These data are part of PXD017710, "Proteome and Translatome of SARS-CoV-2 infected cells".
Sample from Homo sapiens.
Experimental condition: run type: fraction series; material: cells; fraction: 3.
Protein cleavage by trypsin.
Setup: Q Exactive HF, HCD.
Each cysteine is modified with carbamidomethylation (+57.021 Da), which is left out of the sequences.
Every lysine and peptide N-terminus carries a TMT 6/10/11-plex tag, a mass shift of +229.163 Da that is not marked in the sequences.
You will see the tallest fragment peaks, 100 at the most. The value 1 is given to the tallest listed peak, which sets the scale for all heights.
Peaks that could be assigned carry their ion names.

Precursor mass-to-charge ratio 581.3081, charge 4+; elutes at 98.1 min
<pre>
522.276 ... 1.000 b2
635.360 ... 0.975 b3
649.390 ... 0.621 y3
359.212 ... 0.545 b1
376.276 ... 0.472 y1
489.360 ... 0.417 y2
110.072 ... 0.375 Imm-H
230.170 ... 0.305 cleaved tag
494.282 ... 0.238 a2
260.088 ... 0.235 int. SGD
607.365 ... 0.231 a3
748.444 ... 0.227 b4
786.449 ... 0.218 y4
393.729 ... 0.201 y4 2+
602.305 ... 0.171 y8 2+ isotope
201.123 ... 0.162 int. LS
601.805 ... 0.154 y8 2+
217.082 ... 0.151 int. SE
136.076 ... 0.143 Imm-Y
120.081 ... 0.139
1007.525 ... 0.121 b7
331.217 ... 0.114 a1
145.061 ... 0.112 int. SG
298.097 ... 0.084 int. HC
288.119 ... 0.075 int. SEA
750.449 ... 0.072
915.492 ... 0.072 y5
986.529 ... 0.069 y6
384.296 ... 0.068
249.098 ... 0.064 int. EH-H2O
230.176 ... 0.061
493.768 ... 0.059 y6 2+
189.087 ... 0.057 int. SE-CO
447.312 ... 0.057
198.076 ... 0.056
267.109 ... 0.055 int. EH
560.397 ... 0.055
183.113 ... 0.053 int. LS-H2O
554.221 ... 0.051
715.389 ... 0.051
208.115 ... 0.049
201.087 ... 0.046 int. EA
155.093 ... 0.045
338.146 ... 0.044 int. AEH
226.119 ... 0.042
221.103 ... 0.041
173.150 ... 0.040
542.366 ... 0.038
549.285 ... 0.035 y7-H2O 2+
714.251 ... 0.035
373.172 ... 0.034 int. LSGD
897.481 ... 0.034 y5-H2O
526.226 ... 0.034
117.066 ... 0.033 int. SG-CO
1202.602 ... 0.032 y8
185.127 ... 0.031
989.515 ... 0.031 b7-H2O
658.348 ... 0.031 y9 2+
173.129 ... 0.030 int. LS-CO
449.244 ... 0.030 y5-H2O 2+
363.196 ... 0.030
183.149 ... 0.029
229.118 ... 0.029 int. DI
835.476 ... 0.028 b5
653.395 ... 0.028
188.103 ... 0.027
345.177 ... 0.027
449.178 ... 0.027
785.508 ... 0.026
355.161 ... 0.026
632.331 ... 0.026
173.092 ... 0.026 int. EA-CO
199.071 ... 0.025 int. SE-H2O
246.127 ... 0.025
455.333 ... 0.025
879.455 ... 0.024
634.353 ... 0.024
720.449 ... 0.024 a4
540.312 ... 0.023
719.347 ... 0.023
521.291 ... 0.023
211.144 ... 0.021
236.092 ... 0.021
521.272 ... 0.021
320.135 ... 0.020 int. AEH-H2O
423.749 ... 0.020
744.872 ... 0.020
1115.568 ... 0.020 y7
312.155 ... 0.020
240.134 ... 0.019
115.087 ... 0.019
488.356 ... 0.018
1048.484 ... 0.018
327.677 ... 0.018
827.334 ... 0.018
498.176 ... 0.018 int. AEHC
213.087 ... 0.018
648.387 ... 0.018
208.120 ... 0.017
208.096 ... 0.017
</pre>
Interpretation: EYLLSGDISEAEHCLK (99%)
Theoretical neutral mass: 2321.1979 Da; Matched intensity: 83%; Bonds covered: 14 of 15; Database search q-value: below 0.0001; Measured neutral mass: 2321.203 Da